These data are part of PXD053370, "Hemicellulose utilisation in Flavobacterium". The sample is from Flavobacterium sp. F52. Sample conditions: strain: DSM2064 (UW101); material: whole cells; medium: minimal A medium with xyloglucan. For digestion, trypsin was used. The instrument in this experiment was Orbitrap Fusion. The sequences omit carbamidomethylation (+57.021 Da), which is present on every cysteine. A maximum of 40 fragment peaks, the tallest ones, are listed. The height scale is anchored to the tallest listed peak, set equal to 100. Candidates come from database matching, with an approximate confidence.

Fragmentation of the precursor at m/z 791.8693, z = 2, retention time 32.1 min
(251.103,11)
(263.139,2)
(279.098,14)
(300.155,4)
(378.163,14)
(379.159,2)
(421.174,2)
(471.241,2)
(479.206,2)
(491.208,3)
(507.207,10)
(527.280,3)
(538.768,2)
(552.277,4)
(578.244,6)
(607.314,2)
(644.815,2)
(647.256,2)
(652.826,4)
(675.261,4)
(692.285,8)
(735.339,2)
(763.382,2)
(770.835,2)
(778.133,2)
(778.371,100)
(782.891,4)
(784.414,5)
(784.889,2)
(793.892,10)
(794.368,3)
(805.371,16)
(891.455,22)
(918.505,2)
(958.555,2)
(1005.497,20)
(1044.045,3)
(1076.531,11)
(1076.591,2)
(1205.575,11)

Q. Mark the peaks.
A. 552.277 (y4), 778.371 (y6), 891.455 (y7), 1005.497 (y8), 1076.531 (y9), 538.768 (y9(2+)), 1205.575 (y10), 652.826 (y11(2+)), 279.098 (b2), 378.163 (b3), 507.207 (b4), 578.244 (b5), 692.285 (b6), 805.371 (b7), 675.261 (b6-NH3), 251.103 (a2), 263.139 (internal YV), 300.155 (internal VEA)

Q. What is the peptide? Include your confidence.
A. DYVEANLPEYDVR, probability 0.99

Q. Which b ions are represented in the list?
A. b2, b3, b4, b5, b6 and b7.

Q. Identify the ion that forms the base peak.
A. m/z 778.371 is identified as y6, representing the last 6 residues (PEYDVR), charge 1+.